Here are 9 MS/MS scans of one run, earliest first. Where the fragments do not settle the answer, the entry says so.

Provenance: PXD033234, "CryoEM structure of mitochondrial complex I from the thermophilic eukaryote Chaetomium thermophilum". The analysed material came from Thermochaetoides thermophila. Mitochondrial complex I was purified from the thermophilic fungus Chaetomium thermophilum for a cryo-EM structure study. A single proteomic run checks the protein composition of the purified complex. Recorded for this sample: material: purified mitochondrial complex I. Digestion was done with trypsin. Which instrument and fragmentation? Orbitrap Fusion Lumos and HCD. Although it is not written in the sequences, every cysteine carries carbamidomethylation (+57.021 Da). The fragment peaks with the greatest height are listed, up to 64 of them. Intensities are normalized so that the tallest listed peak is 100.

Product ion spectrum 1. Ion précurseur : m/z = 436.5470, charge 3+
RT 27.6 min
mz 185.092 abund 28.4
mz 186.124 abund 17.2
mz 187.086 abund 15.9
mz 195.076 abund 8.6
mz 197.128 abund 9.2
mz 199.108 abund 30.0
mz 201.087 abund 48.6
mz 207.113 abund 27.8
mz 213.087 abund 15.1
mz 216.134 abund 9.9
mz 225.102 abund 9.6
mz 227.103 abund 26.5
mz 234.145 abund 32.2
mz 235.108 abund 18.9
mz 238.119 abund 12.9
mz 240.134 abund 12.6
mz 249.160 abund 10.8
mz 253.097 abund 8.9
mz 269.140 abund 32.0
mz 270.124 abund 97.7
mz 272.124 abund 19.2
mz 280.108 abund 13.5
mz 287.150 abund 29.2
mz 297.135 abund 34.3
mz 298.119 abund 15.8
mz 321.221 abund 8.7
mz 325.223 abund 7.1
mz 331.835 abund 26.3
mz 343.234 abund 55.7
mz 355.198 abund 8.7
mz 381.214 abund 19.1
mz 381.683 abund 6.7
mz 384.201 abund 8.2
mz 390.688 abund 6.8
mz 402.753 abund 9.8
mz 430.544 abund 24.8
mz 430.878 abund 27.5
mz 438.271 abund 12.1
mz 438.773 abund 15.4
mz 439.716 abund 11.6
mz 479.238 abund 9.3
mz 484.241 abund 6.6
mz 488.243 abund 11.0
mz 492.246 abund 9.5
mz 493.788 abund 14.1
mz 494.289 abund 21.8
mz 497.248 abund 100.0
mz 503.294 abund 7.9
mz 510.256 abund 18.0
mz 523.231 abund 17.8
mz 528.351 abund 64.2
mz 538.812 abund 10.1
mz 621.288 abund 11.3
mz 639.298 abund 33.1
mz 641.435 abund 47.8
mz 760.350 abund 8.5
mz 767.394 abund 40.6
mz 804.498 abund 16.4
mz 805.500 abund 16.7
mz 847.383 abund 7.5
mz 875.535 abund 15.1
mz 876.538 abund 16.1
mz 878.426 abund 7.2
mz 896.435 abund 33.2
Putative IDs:
* QWPEKEEFSK | 0.99
Assigned peaks: 497.248 y8++, 767.394 y6, 297.135 b2-H2O, 896.435 y7, 639.298 y5, 234.145 y2, 287.150 a2, 430.878 parent-H2O+++ 13C, 331.835 y8+++, 430.544 parent-H2O+++, 381.214 y3, 510.256 y4, 523.231 b4-H2O, 298.119 b2-NH3, 439.716 y7-H2O++, 621.288 y5-H2O, 488.243 y8-H2O++, 216.134 y2-H2O, 492.246 y4-H2O, 355.198 internal-PEK, 760.350 internal-PEKEEF, 384.201 y6++, 878.426 y7-H2O, 390.688 b6-H2O++, 484.241 internal-PEKE

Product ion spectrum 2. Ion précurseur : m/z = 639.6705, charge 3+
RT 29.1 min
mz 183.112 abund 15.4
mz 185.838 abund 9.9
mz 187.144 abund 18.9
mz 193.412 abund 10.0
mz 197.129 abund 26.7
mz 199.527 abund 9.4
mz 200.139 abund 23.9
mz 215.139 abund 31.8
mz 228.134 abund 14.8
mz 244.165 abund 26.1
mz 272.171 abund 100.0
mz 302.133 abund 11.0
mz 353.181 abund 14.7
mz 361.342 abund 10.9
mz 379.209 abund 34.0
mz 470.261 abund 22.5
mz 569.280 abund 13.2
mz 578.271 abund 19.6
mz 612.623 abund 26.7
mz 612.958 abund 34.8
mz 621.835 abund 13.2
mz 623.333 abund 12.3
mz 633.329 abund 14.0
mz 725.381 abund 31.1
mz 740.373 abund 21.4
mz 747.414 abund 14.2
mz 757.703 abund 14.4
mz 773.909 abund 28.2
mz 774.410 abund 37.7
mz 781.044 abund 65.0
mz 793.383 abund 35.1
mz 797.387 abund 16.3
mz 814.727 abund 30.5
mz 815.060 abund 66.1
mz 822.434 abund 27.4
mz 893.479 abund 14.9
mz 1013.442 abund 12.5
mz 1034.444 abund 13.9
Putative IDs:
* EIQPEVKAEAPSPAPEPK | 0.90
Assigned peaks: 774.410 y15++ 13C, 215.139 a2, 725.381 y7, 773.909 y15++, 822.434 y8, 244.165 y2, 470.261 y4, 893.479 y9, 353.181 b3-H2O

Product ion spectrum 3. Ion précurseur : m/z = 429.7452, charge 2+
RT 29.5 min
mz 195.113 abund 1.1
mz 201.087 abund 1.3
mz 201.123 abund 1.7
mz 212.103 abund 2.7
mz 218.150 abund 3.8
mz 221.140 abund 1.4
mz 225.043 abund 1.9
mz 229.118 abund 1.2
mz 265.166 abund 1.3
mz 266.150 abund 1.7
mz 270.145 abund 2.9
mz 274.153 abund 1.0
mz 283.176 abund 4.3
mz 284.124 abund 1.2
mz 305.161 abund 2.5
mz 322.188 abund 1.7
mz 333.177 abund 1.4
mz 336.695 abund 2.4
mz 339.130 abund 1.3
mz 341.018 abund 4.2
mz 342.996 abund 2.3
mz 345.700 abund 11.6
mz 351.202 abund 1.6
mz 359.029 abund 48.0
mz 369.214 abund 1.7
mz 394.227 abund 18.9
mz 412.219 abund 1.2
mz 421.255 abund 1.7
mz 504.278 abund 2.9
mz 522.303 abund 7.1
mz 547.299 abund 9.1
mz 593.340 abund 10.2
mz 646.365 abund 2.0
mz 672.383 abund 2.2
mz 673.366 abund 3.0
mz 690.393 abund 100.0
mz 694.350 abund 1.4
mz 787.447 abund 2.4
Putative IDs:
* APPATVFR | 0.99
Assigned peaks: 690.393 y6, 394.227 y7++, 345.700 y6++, 593.340 y5, 522.303 y4, 673.366 y6-NH3, 270.145 internal-PAT, 305.161 y2-NH3, 787.447 y7, 336.695 y6-H2O++, 672.383 y6-H2O, 201.123 internal-TV, 369.214 internal-PATV, 266.150 b3, 322.188 y2, 421.255 y3, 195.113 internal-PP

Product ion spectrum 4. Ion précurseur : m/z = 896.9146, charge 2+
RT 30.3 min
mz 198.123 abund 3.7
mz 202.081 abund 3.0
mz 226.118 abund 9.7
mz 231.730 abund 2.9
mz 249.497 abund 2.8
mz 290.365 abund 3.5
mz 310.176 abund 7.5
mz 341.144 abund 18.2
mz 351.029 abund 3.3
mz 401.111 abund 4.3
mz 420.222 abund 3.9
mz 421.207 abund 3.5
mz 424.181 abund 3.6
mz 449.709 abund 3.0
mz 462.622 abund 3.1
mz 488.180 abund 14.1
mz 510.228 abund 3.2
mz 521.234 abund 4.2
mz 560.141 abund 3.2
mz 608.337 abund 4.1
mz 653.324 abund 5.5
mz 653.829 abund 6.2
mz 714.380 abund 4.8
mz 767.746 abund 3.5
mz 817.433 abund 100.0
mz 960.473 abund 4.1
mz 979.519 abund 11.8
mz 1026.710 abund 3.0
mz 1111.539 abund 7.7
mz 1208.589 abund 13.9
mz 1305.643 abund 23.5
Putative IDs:
* PQDM(ox)PPPGGYEAVQYK | 0.90
Assigned peaks: 1305.643 y12, 341.144 b3, 488.180 b4, 1208.589 y11, 226.118 b2, 1111.539 y10, 310.176 y2, 653.829 y12++ 13C, 653.324 y12++, 521.234 b5-CH4SO, 608.337 y5, 420.222 y3-H2O, 198.123 a2, 424.181 b4-CH4SO, 421.207 y3-NH3

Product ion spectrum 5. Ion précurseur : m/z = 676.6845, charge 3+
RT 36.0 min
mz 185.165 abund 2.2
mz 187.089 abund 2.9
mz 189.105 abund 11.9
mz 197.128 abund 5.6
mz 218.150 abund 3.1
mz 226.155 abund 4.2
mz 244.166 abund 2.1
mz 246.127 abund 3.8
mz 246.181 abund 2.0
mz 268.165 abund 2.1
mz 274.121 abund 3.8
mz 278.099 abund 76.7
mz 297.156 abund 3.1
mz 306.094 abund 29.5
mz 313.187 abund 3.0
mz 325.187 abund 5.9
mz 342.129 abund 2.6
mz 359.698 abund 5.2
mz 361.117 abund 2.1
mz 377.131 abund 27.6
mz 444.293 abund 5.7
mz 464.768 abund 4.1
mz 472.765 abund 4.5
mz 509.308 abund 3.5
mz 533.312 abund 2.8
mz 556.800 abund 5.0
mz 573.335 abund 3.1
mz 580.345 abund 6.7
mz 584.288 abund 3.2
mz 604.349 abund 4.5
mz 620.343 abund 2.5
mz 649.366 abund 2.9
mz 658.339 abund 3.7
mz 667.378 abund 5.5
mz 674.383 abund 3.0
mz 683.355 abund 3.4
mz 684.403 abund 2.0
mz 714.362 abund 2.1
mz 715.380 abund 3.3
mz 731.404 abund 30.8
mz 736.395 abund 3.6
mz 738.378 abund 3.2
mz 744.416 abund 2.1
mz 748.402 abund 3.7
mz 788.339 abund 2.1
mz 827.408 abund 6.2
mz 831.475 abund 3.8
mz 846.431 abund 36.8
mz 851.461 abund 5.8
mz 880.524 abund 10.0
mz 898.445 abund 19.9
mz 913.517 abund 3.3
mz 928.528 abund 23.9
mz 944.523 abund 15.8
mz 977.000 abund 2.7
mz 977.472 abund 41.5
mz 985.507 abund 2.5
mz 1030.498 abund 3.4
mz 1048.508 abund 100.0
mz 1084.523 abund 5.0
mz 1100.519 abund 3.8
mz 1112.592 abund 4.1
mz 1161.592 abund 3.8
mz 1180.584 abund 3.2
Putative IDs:
* SPKPVASCAW(ox)PVQAGMVVK | 0.45
* SPKPVASCAWPVQAGM(ox)VVK | 0.40
* SPKPVASCAWP(ox)VQAGMVVK | 0.10
These differ only in where the modification sits.
Assigned peaks, assuming the first: 928.528 y9, 898.445 b9, 580.345 b6, 827.408 b8, 325.187 b7-H2O++, 667.378 b7, 604.349 y6, 464.768 y9++, 1100.519 b10, 831.475 y8, 509.308 b5, 715.380 y7-NH3, 313.187 b3, 649.366 b7-H2O, 533.312 y5, 246.181 y2

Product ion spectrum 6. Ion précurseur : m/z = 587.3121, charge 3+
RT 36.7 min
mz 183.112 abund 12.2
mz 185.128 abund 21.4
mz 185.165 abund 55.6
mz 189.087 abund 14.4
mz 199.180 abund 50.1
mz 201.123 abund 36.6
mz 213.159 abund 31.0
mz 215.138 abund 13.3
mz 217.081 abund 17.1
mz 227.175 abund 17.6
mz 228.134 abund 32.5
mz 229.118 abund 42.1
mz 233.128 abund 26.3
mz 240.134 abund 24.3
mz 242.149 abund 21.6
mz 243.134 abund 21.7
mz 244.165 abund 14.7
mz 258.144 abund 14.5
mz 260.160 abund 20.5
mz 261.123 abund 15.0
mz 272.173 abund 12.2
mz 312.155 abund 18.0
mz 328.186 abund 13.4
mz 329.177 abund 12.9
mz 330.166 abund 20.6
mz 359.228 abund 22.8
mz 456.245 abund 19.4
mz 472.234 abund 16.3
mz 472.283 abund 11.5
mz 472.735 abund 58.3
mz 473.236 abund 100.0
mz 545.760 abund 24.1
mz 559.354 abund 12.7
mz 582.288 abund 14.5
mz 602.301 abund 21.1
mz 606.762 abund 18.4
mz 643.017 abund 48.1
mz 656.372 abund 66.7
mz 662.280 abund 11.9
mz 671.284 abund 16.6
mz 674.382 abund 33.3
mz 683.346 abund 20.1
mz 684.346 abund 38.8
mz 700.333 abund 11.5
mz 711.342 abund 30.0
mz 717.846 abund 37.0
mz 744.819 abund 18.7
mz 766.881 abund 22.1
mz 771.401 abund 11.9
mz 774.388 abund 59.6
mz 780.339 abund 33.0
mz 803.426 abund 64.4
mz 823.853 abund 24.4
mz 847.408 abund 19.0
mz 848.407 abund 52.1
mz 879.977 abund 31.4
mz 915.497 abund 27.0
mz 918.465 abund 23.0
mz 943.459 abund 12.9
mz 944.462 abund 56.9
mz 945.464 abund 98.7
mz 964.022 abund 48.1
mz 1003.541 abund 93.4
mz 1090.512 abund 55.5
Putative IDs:
* IVISDEGKFDPSSIPR | 0.90
Assigned peaks: 656.372 y6, 774.388 y14++, 185.165 a2, 717.846 y13++, 228.134 y4-NH3++, 213.159 b2, 918.465 y8, 272.173 y2, 771.401 y7, 472.283 y4

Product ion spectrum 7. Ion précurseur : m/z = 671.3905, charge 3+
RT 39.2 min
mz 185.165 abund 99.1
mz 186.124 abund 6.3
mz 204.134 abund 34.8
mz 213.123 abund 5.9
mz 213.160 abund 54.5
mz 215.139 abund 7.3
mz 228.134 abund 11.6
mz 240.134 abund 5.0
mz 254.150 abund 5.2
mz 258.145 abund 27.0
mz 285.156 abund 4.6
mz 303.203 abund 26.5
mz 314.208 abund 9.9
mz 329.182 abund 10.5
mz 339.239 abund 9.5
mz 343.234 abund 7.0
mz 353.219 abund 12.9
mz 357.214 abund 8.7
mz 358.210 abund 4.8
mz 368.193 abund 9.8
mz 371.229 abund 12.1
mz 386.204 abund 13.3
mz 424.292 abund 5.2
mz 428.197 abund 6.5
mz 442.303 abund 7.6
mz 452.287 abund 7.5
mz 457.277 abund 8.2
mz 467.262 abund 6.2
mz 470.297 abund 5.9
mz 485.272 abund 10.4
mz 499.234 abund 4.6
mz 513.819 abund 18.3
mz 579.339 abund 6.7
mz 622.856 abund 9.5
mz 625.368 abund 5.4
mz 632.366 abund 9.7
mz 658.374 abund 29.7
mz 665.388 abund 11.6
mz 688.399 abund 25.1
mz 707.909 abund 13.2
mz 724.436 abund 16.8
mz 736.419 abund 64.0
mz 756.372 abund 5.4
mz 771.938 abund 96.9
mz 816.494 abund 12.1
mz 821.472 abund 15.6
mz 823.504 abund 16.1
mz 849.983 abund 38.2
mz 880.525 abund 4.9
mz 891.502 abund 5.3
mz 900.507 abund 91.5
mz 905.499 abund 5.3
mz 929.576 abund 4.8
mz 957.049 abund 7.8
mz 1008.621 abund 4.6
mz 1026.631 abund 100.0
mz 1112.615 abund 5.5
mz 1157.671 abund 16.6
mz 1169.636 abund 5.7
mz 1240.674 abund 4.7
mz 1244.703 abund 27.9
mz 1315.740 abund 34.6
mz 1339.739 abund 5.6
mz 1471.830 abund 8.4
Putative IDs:
* VLTGVAGVASMPLKGGATVVGK | 0.99
Assigned peaks: 1026.631 y11, 185.165 a2, 771.938 y17++, 900.507 y20++, 736.419 y16++, 213.160 b2, 849.983 y19++, 204.134 y2, 1315.740 y14, 658.374 y14++, 1244.703 y13, 258.145 internal-TGV, 303.203 y3, 688.399 y8, 513.819 y11++, 1157.671 y12, 821.472 y18++, 707.909 y15++, 353.219 b4-H2O, 816.494 y9, 371.229 b4, 665.388 parent-H2O+++, 228.134 internal-GVA, 329.182 internal-TGVA, 314.208 b3, 622.856 y13++, 339.239 internal-PLK, 357.214 internal-TVVG, 1471.830 y16, 957.049 y21++, 442.303 a5, 452.287 b5-H2O, 215.139 internal-LT, 343.234 a4, 579.339 y12++, 186.124 y2-H2O, 470.297 b5, 891.502 y20-H2O++, 240.134 internal-TGV-H2O, 929.576 y10, 1008.621 y11-H2O, 285.156 internal-GVAG

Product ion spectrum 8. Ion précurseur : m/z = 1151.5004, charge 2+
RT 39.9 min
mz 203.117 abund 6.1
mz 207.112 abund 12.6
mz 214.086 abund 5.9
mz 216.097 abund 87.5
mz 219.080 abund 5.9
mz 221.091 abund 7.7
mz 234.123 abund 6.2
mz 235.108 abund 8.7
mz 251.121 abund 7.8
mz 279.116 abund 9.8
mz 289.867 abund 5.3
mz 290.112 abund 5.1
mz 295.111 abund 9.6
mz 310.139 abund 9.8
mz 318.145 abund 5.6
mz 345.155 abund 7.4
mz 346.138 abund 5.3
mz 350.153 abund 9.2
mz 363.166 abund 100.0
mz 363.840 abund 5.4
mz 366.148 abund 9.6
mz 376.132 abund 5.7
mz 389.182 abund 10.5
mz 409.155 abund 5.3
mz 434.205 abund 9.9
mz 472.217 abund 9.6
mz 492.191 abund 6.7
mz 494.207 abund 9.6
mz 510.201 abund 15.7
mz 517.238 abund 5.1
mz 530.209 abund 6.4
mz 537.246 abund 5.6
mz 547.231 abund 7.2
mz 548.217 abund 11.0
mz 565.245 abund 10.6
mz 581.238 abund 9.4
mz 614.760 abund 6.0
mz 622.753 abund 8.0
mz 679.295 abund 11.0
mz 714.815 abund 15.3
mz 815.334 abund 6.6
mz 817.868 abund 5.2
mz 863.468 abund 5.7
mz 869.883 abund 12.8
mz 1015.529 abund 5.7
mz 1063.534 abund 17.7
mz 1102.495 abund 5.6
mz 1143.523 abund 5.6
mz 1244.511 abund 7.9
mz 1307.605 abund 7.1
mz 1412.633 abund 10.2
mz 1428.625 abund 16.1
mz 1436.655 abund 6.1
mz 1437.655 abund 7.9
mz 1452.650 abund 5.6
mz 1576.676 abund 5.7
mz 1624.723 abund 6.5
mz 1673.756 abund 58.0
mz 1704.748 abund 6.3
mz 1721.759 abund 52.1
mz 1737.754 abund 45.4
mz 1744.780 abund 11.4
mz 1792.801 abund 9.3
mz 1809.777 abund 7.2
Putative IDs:
* TNFM(ox)APGMEEDRPMGQIAYGA | 0.55
* TNFMAPGM(ox)EEDRPMGQIAYGA | 0.35
These differ only in where the modification sits.
Assigned peaks, assuming the first: 363.166 b3, 216.097 b2, 1721.759 y16, 1063.534 y10, 1428.625 b13-CH4SO, 510.201 b4, 207.112 internal-AY-CO, 310.139 y3, 366.148 internal-FM(ox)A, 295.111 internal-FM(ox), 581.238 b5, 1792.801 y17, 235.108 internal-AY, 1437.655 y13 13C, 221.091 internal-YG, 345.155 b3-H2O, 1307.605 y12, 492.191 b4-H2O, 1704.748 y16-NH3, 1436.655 y13, 219.080 internal-M(ox)A, 409.155 internal-NFM(ox), 346.138 b3-NH3, 517.238 b5-CH4SO

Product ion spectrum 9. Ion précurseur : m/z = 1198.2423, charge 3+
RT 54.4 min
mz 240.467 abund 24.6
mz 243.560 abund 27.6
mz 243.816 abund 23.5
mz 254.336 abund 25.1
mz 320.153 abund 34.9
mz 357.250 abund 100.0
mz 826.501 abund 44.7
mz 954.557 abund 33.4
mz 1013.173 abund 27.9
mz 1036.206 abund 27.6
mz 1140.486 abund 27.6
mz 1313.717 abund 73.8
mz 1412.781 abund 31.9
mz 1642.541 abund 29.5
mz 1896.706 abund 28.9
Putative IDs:
* ISDEYAADFNKGFNSATGEYVDMIQAGILDPLK | 0.60
Assigned peaks: 357.250 y3, 1313.717 y12, 826.501 y8, 954.557 y9, 1412.781 y13